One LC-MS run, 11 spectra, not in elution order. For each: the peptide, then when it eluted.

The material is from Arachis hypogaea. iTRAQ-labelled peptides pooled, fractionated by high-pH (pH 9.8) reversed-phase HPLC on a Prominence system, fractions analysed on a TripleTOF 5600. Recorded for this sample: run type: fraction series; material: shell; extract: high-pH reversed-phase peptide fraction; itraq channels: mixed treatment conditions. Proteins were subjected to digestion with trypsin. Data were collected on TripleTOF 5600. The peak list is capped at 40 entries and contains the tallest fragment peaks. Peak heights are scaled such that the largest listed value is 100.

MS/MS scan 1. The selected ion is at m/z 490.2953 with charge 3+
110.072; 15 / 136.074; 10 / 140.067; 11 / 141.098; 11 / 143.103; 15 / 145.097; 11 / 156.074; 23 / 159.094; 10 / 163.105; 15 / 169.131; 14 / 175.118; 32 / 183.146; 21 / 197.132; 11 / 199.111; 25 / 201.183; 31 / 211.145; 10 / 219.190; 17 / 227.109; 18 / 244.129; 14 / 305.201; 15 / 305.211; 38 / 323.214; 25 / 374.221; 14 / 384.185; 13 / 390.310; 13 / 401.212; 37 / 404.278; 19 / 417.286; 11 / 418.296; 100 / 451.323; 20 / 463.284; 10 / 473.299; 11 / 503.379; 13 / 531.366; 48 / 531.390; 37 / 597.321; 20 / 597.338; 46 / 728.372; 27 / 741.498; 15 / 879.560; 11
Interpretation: (itraq8)-IIPLMPVPER
Reliability: very high
Matched peaks: 418.296: b1, 597.338: y5, 305.211: tag ion, 401.212: y3, 531.390: b2, 175.118: y1, 728.372: y6, 741.498: b4, 384.185: y3-NH3, 503.379: a2
Recorded at 36.8 min

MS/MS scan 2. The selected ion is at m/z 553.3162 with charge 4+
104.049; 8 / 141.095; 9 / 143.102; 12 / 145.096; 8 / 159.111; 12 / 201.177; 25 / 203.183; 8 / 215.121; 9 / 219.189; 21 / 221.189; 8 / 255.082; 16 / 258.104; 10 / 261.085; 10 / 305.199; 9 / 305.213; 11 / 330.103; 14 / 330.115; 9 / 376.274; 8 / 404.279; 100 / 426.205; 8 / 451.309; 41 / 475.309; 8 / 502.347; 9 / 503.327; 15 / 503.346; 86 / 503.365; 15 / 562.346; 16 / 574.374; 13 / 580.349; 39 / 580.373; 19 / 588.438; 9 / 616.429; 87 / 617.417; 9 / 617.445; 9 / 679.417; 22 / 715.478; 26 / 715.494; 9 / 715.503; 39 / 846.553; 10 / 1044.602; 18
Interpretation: (itraq8)-VVLVMESVADALVEK(itraq8)
Reliability: very high
Matched peaks: 404.279: b1, 616.429: b3, 503.346: b2, 451.309: y1, 580.349: y2, 715.503: b4, 679.417: y3, 1044.602: b7-H2O, 562.346: y2-H2O, 305.213: tag ion, 261.085: int ME, 846.553: b5, 258.104: int ADA, 588.438: a3, 376.274: a1
Recorded at 63.9 min

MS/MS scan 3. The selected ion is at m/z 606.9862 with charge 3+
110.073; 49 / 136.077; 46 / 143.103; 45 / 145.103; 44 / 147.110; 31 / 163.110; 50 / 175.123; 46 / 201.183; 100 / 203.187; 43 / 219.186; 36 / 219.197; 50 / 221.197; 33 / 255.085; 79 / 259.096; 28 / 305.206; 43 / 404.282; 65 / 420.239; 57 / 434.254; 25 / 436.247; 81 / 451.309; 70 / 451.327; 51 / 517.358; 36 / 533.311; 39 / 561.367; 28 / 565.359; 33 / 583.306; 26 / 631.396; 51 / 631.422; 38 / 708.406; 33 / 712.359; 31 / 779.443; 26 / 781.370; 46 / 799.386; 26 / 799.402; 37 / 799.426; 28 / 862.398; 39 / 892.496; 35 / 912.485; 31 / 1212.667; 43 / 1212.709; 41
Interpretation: (itraq8)-MFESIQAEQK(itraq8)
Reliability: very high
Matched peaks: 436.247: b1, 451.327: y1, 781.370: b4-H2O, 305.206: tag ion, 799.402: b4, 708.406: y3, 712.359: b3, 912.485: b5, 561.367: y2-H2O, 583.306: b2, 779.443: y4
Recorded at 21.1 min

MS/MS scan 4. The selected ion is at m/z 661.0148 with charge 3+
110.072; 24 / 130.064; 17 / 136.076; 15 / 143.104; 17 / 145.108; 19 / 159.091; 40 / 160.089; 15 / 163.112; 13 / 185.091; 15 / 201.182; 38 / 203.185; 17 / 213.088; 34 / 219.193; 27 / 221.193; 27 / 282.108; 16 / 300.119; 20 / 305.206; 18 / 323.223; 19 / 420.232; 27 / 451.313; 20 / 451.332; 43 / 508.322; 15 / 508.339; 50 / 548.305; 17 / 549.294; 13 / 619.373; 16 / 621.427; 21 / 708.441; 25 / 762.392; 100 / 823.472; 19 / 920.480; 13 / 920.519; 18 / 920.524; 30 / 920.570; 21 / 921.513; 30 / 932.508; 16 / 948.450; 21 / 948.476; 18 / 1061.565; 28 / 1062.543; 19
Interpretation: (itraq8)-DQVDWLPDSIGK(itraq8)
Reliability: very high
Matched peaks: 762.392: b4, 508.339: y2, 159.091: imm(W), 213.088: int PD, 920.524: y6, 921.513: y6 iso1, 1061.565: b6, 420.232: b1, 708.441: y4, 621.427: y3, 451.313: y1, 300.119: int PDS, 823.472: y5, 948.476: b5, 548.305: b2, 619.373: a3, 282.108: int PDS-H2O, 185.091: int PD-CO, 508.322: y7-H2O++, 920.480: a5
Recorded at 32.8 min

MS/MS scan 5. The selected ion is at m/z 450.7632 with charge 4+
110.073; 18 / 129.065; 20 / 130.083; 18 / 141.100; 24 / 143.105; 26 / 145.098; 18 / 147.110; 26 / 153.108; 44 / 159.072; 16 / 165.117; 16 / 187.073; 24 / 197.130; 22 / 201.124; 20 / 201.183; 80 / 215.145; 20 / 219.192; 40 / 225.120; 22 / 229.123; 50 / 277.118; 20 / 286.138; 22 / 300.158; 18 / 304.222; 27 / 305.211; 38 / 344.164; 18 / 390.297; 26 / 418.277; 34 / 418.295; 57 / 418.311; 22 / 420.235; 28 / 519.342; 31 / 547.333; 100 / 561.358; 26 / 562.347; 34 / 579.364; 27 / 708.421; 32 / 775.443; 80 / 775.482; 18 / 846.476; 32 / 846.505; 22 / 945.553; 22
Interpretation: (itraq8)-LELDAVFEQK(itraq8)
Reliability: very high
Matched peaks: 547.333: b2, 775.443: b4, 418.295: b1, 305.211: tag ion, 562.347: y2-NH3, 846.476: b5, 708.421: y3, 519.342: a2, 579.364: y2, 390.297: a1, 561.358: y2-H2O, 945.553: b6, 286.138: int DAV
Recorded at 36.4 min

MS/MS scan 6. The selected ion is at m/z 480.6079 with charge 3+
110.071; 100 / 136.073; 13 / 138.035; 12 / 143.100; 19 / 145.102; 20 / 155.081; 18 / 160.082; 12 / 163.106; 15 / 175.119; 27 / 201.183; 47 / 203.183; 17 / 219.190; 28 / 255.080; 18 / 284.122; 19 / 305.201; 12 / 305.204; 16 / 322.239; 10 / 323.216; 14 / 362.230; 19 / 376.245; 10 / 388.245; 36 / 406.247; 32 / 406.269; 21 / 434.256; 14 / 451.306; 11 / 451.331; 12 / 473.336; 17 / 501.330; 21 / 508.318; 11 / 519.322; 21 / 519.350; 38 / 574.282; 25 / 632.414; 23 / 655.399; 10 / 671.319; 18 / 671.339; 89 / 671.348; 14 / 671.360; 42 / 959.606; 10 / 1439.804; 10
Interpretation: (itraq8)-TIIHPGEVNR
Reliability: very high
Matched peaks: 110.071: imm(H), 519.350: b2, 388.245: y3, 175.119: y1, 574.282: y5, 632.414: b3, 406.269: b1, 501.330: b2-H2O, 284.122: int PGE, 671.348: y6, 376.245: b4-H2O++
Recorded at 7.5 min

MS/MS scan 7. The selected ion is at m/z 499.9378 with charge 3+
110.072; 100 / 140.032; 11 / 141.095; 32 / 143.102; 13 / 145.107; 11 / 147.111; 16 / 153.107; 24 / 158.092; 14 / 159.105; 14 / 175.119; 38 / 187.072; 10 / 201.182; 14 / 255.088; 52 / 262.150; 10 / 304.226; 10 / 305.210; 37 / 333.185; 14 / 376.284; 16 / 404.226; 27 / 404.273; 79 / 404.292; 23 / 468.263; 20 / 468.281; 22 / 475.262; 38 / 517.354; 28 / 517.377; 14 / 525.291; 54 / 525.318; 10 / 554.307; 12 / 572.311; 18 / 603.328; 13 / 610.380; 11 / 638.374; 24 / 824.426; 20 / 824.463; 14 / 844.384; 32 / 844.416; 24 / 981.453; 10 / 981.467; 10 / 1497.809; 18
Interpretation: (itraq8)-YGLADAQAAASR
Reliability: very high
Matched peaks: 525.291: b2, 475.262: y5, 175.119: y1, 305.210: tag ion, 404.226: y4, 638.374: b3, 468.281: b1, 1497.809: p, 333.185: y3, 158.092: y1-NH3, 824.463: b5, 603.328: y6, 610.380: a3, 262.150: y2
Recorded at 12.0 min

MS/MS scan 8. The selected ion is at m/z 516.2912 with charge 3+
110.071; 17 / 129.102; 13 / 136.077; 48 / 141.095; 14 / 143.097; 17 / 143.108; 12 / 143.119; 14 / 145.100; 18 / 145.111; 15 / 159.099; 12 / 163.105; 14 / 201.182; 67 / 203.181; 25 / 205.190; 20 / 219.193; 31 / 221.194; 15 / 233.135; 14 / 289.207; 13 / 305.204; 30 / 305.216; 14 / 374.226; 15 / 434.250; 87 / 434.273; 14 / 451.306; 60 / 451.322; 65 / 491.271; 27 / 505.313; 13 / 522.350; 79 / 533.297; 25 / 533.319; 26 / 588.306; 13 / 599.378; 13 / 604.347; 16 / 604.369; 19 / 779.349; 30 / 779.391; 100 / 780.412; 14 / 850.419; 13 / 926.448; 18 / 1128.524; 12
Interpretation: (itraq8)-EVMDFVAK(itraq8)
Reliability: very high
Matched peaks: 779.391: b4, 434.250: b1, 522.350: y2, 451.306: y1, 533.319: b2, 926.448: b5
Recorded at 25.8 min

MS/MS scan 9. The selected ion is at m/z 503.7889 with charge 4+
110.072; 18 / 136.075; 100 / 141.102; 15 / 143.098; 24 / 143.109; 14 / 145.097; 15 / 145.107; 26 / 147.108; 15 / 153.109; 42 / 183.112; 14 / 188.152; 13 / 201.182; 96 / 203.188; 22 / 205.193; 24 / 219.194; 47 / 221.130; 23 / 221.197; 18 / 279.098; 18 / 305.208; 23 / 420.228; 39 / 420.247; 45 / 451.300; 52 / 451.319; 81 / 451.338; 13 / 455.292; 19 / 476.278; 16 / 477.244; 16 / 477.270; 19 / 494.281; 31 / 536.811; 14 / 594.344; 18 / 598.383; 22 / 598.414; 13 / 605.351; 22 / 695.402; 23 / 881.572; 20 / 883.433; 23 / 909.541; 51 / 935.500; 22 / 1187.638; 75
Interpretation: (itraq8)-DGK(itraq8)YDLNFK(itraq8)
Reliability: very high
Matched peaks: 136.075: imm(Y), 451.319: y1, 1187.638: b5, 909.541: b3, 420.247: b1, 305.208: tag ion, 695.402: y3-NH3, 598.383: y2, 881.572: a3, 455.292: b3++, 477.270: b2, 279.098: int YD, 594.344: b5++, 536.811: b4++
Recorded at 15.8 min

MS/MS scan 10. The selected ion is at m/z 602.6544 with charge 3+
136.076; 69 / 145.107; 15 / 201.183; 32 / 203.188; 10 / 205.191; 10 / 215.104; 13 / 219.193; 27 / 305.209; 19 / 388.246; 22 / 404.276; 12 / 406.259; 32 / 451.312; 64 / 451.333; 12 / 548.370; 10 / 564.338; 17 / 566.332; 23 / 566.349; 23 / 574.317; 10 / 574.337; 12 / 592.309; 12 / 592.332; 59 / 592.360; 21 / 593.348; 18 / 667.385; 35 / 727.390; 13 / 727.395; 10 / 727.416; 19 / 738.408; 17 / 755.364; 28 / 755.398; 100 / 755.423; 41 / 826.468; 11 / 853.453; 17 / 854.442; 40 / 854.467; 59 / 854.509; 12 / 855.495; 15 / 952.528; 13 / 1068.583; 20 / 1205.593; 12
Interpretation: (itraq8)-TWYVVDATDK(itraq8)
Reliability: very high
Matched peaks: 755.398: b3, 136.076: imm(Y), 451.312: y1, 592.332: b2, 854.467: b4, 667.385: y3, 406.259: b1, 566.349: y2, 1068.583: b6, 305.209: tag ion, 727.416: a3, 564.338: a2, 738.408: y4, 853.453: y5, 215.104: int VD, 952.528: y6, 574.337: b2-H2O, 826.468: a4
Recorded at 24.6 min

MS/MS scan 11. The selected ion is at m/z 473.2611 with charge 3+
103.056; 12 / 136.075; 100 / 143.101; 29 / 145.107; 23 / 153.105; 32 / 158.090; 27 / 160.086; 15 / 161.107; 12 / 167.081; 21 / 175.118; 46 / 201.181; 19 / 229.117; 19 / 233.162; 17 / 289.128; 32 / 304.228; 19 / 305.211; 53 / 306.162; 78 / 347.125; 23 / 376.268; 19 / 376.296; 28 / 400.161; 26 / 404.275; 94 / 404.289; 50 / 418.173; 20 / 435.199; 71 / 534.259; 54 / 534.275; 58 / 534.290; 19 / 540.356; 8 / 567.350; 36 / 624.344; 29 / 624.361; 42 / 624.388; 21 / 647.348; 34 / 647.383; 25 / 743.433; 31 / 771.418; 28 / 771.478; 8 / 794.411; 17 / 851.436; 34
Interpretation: (itraq8)-VYGFIVEMR
Reliability: very high
Matched peaks: 136.075: imm(Y), 404.275: b1, 306.162: y2, 435.199: y3, 534.275: y4, 305.211: tag ion, 175.118: y1, 624.361: b3, 567.350: b2, 851.436: y7, 647.348: y5, 289.128: y2-NH3, 743.433: a4, 376.296: a1, 771.418: b4, 158.090: y1-NH3, 418.173: y3-NH3, 229.117: int VE, 794.411: y6
Recorded at 45.9 min